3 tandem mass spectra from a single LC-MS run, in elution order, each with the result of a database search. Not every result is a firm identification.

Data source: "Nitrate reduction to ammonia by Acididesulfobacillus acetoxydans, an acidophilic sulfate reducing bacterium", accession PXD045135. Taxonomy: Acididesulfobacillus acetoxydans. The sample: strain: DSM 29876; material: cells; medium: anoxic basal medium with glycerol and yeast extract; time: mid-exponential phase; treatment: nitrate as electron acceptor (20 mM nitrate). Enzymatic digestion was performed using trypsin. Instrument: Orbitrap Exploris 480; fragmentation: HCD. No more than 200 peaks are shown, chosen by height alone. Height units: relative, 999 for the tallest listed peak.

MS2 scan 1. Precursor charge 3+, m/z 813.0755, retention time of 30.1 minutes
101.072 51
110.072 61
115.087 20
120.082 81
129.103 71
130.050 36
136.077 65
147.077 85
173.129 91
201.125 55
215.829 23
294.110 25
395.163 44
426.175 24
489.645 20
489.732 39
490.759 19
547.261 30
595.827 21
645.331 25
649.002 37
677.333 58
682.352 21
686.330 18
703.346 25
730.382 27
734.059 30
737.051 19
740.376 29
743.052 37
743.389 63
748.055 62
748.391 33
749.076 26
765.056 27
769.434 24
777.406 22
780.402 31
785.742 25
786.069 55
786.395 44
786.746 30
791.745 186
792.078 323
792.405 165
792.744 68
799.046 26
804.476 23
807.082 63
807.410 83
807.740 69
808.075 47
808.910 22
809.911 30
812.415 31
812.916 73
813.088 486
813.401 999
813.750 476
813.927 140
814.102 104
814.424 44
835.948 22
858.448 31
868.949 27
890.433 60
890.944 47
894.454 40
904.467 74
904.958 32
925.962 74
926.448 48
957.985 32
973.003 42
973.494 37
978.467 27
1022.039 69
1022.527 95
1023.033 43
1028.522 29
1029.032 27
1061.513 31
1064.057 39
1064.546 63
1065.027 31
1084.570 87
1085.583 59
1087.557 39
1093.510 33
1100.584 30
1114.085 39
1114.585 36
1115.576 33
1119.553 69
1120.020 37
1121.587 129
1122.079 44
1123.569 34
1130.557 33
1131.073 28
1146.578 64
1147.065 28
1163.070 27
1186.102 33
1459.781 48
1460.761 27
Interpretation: TVEIREIQDFLDKRSPDTM[+15.9949]Q - strong, 90%
Calculated monoisotopic mass: 2436.1955 Da; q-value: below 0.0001
Marked peaks: 792.08 -> precursor-CH4SO^3 M+1, 791.75 -> precursor-CH4SO^3, 792.41 -> precursor-CH4SO^3 M+2, 173.13 -> a2, 1084.57 -> b9, 147.08 -> y1, 807.41 -> precursor-H2O^3 M+1, 120.08 -> immonium F, 807.74 -> precursor-H2O^3 M+2, 1022.04 -> b17^2, 792.74 -> precursor-CH4SO^3 M+3, 807.08 -> precursor-H2O^3, 677.33 -> y11^2, 201.13 -> b2, 101.07 -> immonium Q, 808.08 -> precursor-H2O^3 M+3, 395.16 -> y3, 1064.06 -> b18-NH3^2, 489.73 -> y8^2, 130.05 -> y1-NH3, 1093.51 -> y9, 547.26 -> y9^2, 730.38 -> b12^2, 978.47 -> y8, 294.11 -> y2, 645.33 -> y11-CH4SO^2

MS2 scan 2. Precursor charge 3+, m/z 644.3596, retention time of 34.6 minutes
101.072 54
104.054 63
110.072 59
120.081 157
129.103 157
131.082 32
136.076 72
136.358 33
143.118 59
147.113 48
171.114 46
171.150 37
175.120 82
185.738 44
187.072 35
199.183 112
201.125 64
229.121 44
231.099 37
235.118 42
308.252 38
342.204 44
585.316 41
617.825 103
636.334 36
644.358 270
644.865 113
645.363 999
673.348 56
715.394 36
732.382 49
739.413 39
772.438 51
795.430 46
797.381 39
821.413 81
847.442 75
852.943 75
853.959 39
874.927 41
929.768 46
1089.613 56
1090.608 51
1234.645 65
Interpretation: LIDILEPTSKTVDSLMR - strong, 90%
Calculated monoisotopic mass: 1930.0445 Da; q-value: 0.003
Marked peaks: 644.36 -> precursor^3, 199.18 -> a2, 617.83 -> y11^2, 175.12 -> y1, 821.41 -> y7, 852.94 -> y15^2, 1234.65 -> y11, 104.05 -> immonium M, 673.35 -> y12-H2O^2, 795.43 -> y14^2, 342.20 -> b3

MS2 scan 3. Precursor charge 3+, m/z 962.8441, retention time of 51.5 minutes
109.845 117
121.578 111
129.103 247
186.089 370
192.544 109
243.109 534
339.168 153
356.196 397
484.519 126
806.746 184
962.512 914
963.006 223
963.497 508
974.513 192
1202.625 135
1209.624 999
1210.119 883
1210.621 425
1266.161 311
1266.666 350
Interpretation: NAGILPQSVLDDFKWEVANELGLTEK - weak, 60%
Marked peaks: 1209.62 -> y21^2, 1210.12 -> y21^2 M+1, 243.11 -> b3, 1210.62 -> y21^2 M+2, 356.20 -> b4, 186.09 -> b2, 1266.67 -> y22^2 M+1, 1266.16 -> y22^2, 129.10 -> y1-H2O, 974.51 -> y9, 339.17 -> b4-NH3, 1202.63 -> y11